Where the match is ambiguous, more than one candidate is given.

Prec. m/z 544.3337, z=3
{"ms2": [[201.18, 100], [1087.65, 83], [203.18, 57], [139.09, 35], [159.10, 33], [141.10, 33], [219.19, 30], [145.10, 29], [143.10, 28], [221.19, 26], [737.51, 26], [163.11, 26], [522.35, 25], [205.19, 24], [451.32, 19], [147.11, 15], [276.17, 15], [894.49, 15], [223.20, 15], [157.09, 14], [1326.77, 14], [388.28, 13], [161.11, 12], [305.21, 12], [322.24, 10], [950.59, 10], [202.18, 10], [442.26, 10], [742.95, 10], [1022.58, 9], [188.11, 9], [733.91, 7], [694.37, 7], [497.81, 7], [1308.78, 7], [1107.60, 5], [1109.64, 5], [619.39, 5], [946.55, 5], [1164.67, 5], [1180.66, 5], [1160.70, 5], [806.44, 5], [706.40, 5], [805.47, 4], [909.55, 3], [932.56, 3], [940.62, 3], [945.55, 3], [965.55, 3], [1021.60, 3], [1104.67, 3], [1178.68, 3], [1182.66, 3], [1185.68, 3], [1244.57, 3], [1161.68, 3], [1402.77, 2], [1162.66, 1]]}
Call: [+304.2054]-K[+304.2054]AEGDAK[+304.2054] (0.90)
PTMs: an iTRAQ 8-plex tag on the N-terminus, an iTRAQ 8-plex tag on K1 and an iTRAQ 8-plex tag on K7 | Calculated mass: 1629.9818 Da | Backbone bonds with an ion: 4 of 6 | Protein: Non-histone chromosomal protein HMG-17 (HMGN2, P05204) | Organism: Homo sapiens | Observed mass: 1629.979 Da
Fragment assignments: 451.32 y1, 497.81 b4^2, 522.35 y2, 737.51 b1, 894.49 y6, 1109.64 b5, 1162.66 b6-H2O, 1180.66 b6

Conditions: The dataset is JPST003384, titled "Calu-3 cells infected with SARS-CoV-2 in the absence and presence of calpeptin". The biological source of the sample is Homo sapiens. enzyme=trypsin. Measured on TripleTOF 5600.